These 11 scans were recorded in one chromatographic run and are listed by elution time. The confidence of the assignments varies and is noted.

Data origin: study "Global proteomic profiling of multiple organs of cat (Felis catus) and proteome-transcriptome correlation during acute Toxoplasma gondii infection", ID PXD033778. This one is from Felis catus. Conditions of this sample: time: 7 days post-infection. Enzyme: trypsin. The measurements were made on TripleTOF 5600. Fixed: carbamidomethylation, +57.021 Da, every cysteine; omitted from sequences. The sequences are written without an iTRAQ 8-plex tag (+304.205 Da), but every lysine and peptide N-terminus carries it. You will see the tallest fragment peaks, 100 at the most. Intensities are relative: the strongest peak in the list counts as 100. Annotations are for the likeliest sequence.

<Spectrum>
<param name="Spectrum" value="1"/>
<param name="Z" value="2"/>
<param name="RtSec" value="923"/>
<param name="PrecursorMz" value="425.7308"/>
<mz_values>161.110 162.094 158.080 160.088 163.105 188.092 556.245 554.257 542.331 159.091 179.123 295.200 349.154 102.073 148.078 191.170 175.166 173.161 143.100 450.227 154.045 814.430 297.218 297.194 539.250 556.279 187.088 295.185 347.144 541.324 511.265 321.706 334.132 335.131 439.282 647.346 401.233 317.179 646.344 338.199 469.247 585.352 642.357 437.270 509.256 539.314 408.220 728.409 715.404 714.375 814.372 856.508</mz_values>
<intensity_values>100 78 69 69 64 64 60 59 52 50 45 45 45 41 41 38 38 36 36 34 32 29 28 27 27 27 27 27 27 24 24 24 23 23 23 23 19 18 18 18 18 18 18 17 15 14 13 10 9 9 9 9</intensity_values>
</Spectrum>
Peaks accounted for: nothing assigned
Possible peptides: unassigned

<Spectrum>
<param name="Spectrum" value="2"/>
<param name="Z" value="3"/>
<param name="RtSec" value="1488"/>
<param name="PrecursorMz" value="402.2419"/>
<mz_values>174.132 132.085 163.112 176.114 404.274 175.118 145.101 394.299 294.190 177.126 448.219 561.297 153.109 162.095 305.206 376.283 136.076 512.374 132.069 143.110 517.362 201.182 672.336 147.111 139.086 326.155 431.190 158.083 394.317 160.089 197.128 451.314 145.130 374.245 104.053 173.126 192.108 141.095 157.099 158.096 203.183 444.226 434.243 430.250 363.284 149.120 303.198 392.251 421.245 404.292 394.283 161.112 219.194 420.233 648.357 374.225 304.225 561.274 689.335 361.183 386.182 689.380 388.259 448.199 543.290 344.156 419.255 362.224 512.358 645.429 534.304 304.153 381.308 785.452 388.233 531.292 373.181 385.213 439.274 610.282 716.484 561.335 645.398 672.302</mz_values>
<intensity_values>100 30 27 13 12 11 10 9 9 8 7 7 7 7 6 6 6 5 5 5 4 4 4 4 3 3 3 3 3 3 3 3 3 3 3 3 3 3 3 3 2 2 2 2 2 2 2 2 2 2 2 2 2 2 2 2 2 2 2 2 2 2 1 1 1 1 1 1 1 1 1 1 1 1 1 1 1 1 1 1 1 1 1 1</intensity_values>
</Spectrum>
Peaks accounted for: nothing assigned
Possible peptides: no peptide assigned

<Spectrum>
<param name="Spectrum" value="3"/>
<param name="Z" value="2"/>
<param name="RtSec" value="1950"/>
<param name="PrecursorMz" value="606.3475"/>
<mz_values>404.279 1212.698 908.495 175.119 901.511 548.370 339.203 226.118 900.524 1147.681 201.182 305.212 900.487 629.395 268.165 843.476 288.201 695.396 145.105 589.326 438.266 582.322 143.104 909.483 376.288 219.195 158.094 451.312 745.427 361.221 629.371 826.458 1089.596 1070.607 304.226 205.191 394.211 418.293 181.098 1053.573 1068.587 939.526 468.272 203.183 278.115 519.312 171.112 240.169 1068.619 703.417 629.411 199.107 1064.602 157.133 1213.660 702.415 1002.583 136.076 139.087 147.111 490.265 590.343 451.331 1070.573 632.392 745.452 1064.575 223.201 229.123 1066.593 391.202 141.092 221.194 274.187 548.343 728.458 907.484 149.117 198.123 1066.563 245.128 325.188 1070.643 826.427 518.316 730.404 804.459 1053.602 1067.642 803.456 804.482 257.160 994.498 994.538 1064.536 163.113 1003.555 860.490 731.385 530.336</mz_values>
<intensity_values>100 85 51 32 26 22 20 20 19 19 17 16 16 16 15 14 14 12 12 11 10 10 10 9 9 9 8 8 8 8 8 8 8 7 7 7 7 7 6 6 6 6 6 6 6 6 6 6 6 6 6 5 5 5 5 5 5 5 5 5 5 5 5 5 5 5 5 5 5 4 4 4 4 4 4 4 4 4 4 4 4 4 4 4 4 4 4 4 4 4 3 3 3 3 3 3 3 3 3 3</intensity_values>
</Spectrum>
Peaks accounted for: nothing assigned
Possible peptides: none found

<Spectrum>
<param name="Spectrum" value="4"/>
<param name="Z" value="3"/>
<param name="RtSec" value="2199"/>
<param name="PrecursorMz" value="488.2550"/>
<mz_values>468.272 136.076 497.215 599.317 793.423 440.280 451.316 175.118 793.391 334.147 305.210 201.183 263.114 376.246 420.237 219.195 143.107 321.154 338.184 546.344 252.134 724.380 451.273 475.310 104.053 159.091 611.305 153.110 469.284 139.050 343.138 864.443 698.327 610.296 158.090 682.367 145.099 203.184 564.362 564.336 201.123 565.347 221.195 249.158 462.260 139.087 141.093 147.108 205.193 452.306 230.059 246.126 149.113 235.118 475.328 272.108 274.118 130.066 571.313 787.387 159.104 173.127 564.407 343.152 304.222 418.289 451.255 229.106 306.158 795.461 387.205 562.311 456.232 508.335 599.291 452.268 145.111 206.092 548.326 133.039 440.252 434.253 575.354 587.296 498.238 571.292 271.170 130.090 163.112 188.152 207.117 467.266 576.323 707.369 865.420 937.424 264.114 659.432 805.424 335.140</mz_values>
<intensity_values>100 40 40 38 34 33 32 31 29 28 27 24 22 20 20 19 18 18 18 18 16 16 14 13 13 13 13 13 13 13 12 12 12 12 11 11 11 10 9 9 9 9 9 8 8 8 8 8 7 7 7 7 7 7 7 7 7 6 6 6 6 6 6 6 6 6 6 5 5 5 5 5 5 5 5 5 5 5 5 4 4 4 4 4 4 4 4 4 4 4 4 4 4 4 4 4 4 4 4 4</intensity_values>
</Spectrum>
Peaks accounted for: nothing assigned
Possible peptides: no confident match

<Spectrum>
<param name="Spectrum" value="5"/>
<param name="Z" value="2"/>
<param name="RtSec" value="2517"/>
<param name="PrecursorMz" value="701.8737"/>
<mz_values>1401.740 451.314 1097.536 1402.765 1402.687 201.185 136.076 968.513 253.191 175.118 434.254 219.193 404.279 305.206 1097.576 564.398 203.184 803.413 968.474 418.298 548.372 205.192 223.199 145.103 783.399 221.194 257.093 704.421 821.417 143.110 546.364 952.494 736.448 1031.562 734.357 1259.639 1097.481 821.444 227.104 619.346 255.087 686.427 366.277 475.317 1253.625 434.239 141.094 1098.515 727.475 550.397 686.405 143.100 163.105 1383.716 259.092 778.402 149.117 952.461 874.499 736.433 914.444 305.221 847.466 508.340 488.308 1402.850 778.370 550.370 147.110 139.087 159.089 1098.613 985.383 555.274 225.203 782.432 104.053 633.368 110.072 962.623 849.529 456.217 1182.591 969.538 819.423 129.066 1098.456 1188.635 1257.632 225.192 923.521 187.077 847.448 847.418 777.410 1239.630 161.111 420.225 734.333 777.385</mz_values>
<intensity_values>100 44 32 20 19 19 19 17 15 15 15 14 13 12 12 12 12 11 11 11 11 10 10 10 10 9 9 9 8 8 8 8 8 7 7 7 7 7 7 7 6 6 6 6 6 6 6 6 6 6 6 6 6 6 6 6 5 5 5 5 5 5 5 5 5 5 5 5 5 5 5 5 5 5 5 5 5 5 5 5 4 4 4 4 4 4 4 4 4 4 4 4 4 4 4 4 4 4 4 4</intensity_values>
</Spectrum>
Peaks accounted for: nothing assigned
Possible peptides: no confident match

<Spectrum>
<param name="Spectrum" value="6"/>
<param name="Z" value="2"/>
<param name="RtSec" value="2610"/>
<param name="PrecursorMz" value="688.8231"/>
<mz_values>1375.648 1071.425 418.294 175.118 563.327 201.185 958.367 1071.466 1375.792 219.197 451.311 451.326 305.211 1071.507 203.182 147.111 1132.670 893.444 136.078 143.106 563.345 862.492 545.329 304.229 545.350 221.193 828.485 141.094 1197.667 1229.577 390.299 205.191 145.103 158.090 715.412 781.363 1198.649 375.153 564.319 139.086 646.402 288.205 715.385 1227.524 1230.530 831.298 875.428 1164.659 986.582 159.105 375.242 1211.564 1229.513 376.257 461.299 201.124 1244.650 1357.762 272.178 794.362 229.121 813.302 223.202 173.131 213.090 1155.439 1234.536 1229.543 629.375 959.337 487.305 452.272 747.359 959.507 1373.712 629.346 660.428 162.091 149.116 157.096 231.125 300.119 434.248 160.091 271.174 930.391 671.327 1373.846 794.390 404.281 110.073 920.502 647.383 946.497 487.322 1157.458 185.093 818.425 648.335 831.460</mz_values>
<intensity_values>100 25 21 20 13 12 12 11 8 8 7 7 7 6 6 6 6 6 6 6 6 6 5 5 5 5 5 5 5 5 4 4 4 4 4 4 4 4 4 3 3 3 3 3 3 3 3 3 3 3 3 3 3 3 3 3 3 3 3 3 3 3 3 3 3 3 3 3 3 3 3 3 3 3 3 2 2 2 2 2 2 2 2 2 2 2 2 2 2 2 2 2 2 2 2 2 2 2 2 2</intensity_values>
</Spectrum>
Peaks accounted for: nothing assigned
Possible peptides: none found

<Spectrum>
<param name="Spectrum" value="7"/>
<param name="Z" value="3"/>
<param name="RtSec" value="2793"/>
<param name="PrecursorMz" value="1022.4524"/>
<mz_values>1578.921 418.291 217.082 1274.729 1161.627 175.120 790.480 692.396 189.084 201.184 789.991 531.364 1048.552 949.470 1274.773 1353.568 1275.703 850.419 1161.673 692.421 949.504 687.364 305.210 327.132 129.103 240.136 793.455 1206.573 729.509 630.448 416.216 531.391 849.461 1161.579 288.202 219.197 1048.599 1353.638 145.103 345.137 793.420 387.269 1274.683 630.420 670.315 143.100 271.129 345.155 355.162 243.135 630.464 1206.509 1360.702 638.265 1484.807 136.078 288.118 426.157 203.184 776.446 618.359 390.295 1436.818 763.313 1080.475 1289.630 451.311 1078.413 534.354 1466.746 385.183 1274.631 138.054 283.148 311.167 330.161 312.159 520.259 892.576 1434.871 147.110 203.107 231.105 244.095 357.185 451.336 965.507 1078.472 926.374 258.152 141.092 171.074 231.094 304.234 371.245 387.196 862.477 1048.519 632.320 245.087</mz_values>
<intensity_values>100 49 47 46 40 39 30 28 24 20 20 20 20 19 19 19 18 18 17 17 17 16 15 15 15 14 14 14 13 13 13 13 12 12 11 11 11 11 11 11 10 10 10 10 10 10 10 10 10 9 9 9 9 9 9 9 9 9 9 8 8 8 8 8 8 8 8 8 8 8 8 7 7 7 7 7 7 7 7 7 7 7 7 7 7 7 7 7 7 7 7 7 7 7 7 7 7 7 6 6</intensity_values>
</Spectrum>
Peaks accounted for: nothing assigned
Possible peptides: none found

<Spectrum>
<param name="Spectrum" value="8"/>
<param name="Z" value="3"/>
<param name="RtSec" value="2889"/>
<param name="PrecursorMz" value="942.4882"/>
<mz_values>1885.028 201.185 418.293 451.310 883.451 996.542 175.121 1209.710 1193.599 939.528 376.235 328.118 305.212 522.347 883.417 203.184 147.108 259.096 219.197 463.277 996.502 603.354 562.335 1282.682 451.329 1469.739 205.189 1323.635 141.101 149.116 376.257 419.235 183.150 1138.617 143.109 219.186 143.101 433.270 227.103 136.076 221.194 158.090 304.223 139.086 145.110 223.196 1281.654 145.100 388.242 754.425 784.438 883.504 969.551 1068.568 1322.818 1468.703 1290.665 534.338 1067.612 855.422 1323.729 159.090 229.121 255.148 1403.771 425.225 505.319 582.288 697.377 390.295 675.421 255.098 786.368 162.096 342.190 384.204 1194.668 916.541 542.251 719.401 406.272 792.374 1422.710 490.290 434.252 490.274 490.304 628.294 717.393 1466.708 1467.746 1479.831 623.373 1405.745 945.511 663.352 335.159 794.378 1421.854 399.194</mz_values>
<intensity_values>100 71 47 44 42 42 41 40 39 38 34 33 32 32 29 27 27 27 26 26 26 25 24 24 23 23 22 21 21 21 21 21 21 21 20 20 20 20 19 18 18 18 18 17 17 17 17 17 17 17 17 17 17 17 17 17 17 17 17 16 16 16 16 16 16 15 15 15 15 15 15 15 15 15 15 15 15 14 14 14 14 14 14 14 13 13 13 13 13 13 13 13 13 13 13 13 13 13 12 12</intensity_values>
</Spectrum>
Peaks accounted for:
- 451.310: y1
- 883.451: b5
- 996.542: b6
- 305.212: cleaved tag
- 522.347: y2
- 1323.635: b9
- 433.270: b1
- 159.090: imm. W
- 1403.771: y10
- 505.319: y2-NH3
- 1422.710: b10
Possible peptides:
* QSSFEIPDDVPLPAGWEMAK (50%)

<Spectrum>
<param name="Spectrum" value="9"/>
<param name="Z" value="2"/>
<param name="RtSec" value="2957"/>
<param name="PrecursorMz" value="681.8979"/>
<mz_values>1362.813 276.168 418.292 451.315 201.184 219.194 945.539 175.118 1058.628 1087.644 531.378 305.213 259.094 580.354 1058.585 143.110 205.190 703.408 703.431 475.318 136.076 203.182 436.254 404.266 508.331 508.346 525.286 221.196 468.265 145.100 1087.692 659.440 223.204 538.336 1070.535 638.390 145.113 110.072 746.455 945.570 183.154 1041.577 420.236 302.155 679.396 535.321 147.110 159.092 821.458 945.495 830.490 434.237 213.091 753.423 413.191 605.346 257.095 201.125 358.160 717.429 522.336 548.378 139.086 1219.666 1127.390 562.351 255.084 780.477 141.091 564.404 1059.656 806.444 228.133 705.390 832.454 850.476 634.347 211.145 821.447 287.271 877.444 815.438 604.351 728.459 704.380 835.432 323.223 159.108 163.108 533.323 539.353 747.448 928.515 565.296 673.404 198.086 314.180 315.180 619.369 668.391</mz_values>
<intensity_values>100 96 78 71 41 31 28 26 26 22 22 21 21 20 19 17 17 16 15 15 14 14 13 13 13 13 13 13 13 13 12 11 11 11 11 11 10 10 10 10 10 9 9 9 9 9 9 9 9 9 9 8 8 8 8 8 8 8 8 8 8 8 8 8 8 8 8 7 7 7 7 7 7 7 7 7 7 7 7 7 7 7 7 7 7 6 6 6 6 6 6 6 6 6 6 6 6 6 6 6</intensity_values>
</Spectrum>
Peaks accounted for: nothing assigned
Possible peptides: unknown

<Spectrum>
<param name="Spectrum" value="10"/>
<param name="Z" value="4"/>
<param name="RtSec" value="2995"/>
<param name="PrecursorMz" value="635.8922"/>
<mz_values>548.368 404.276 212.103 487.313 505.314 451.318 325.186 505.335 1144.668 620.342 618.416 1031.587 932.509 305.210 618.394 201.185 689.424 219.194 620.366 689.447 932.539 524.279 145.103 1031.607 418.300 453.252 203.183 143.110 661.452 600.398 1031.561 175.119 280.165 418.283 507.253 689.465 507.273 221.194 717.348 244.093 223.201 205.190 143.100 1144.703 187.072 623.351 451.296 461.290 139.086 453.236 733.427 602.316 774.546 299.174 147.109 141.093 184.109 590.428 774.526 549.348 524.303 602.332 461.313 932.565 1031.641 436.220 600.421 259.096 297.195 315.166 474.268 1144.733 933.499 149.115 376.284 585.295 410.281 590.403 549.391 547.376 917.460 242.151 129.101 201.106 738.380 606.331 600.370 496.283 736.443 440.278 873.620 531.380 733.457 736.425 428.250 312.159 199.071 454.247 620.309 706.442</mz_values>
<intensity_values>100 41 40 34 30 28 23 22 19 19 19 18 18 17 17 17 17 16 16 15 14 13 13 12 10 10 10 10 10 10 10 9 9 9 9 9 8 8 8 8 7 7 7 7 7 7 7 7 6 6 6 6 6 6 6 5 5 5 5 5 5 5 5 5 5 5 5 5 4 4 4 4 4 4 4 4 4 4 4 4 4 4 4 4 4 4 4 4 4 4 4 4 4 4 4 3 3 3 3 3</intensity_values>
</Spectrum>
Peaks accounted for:
- 548.368: y2
- 404.276: b1
- 487.313: b2-H2O
- 451.318: y1
- 325.186: internal-LPN
- 505.335: b2
- 618.416: b3
- 305.210: cleaved tag
- 689.447: b4
- 524.279: internal-PNIQA
- 661.452: y3
- 600.398: b3-H2O
- 623.351: internal-PNIQAV
- 774.546: y4
- 299.174: internal-QAV
- 590.428: a3
- 376.284: a1
- 873.620: y5
Possible peptides:
* VTIAQGGVLPNIQAVLLPK picked at isotope +1 (75%)

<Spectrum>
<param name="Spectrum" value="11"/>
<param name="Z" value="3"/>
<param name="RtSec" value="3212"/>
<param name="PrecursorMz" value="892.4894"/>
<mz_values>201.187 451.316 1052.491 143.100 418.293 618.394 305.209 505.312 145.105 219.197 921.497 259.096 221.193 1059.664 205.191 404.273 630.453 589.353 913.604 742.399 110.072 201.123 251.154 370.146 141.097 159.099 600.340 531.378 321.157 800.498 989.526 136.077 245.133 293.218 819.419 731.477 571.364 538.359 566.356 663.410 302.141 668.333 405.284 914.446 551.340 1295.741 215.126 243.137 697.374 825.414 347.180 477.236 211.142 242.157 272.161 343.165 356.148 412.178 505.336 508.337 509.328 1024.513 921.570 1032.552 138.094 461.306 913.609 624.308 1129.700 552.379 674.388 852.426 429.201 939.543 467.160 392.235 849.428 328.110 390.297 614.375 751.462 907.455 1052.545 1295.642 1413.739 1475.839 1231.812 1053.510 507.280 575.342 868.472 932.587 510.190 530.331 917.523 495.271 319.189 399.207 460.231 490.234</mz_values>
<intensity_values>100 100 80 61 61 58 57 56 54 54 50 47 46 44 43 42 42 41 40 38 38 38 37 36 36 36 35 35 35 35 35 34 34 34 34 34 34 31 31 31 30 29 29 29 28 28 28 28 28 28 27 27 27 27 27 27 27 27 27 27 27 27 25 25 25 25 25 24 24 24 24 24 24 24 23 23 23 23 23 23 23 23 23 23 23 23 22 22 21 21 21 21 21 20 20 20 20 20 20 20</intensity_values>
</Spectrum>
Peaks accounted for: nothing assigned
Possible peptides: unknown